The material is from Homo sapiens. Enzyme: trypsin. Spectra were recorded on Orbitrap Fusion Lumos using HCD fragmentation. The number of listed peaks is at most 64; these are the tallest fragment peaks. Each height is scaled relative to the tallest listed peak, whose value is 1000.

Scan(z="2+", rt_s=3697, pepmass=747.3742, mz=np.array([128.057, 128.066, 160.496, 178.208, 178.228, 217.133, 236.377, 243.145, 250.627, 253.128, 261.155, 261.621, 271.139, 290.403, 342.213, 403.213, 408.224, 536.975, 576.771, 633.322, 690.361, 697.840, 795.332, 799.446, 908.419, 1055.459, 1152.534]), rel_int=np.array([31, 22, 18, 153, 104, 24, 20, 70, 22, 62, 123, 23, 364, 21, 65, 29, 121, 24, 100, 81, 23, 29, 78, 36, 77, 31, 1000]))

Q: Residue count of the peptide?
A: 11 residues long.

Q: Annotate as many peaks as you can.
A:
* 342.213 = b2
* 403.213 = y3
* 576.771 = y9^2
* 697.840 = y10^2
* 795.332 = y6
* 908.419 = y7
* 1152.534 = y9

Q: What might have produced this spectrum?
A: VK(+114.04)PFIC(+57.02)TMPMR
Certainty: 0.99
Competing matches: -

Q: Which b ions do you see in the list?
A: b2.